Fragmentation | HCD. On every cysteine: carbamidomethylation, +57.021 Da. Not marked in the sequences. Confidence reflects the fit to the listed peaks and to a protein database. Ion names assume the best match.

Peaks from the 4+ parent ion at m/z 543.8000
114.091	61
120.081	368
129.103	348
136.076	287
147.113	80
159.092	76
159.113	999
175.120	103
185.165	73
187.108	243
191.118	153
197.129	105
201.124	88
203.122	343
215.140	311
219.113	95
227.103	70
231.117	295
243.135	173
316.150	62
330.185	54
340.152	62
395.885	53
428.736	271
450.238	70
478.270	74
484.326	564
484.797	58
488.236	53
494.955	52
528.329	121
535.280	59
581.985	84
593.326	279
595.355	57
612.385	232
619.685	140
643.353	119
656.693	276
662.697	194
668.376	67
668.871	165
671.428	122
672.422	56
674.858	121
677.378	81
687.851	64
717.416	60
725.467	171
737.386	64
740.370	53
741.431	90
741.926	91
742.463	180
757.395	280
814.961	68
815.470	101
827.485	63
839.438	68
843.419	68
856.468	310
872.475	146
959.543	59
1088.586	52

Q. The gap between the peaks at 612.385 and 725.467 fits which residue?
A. The step is 113.082; leucine or isoleucine (L/I) has residue mass 113.084 and matches it.

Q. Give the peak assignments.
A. a2 = 159.113 | y4 = 484.326 | imm(F) = 120.081 | b2 = 187.108 | y5 = 612.385 | y16^3 = 662.697 | y6 = 725.467 | y11-17^2 = 668.871 | y14^2 = 872.475 | y15^3 = 619.685 | y1 = 175.120 | y12^2 = 741.431 | y14^3 = 581.985 | y11^2 = 677.378 | y13^2 = 814.961 | y11-18^2 = 668.376 | b3 = 316.150 | y8^2 = 484.797 | y5-17 = 595.355

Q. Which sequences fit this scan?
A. SVELDFKQQEDKLQPVLR (99%)